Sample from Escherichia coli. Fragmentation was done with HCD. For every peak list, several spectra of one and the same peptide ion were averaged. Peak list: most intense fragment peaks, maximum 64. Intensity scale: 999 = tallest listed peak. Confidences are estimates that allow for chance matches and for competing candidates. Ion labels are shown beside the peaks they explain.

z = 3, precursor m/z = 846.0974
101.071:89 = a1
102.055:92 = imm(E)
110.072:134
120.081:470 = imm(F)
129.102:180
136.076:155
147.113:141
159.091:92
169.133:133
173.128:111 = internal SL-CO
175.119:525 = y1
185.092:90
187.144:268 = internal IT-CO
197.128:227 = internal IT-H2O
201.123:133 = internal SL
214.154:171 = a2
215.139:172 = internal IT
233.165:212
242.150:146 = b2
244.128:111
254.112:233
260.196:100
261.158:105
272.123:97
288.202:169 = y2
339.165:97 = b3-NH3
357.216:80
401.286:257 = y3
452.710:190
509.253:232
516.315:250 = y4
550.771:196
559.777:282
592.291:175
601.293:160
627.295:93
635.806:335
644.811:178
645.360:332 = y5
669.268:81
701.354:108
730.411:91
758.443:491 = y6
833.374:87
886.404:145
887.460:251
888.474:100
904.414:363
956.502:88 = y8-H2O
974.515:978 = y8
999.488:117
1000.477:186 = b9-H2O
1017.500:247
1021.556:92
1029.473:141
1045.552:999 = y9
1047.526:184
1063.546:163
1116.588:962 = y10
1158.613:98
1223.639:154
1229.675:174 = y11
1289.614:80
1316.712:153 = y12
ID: QLNEN[Deamidated]SFAITTSLAASEIEDLIR
Probability correct: 60%
Not ruled out: QLN[Deamidated]ENSFAITTSLAASEIEDLIR [40%]
Positional isomers that this scan does not fully resolve.
Source protein: Endoribonuclease antitoxin GhoS (ghoS, P0AF61) | Taxon: Escherichia coli